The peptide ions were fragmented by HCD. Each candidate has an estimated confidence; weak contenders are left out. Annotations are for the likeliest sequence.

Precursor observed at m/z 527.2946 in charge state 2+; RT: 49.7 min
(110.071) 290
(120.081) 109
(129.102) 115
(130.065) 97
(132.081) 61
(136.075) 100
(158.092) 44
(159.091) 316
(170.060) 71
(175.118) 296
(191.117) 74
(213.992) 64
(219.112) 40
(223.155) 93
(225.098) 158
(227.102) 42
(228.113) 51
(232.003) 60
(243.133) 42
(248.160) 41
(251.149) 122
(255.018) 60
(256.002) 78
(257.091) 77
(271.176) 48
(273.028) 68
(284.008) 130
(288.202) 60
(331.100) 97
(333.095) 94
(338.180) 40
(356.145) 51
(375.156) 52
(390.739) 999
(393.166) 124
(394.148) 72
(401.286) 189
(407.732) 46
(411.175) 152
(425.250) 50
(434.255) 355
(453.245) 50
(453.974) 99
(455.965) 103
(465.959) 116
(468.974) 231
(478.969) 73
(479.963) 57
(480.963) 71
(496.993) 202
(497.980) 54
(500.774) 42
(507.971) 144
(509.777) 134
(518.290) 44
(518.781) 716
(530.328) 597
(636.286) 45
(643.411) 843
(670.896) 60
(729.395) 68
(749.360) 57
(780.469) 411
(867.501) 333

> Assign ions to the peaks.
175.118 -> y1 | 288.202 -> y2 | 401.286 -> y3 | 530.328 -> y4 | 643.411 -> y5 | 780.469 -> y6 | 390.739 -> y6(2+) | 867.501 -> y7 | 434.255 -> y7(2+) | 411.175 -> b3 | 158.092 -> y1-NH3 | 271.176 -> y2-NH3 | 425.250 -> y7-H2O(2+) | 393.166 -> b3-H2O | 518.290 -> precursor-H2O(2+) | 518.781 -> precursor-NH3(2+) | 223.155 -> int. HL-CO | 225.098 -> int. SH | 243.133 -> int. LE | 251.149 -> int. HL | 338.180 -> int. SHL | 110.071 -> imm H | 159.091 -> imm W

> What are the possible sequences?
WSHLELLR
Conf.: 99%
Could also be: n/a

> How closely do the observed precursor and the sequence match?
The m/z calculates to 527.2956, so the error is -2.0 ppm.

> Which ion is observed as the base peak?
Peak m/z 390.739 -> y6(2+): the last 6 residues (HLELLR), charge 2+.

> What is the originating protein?
GA-binding protein alpha chain (GABPA, Q06546), residues 241 to 248.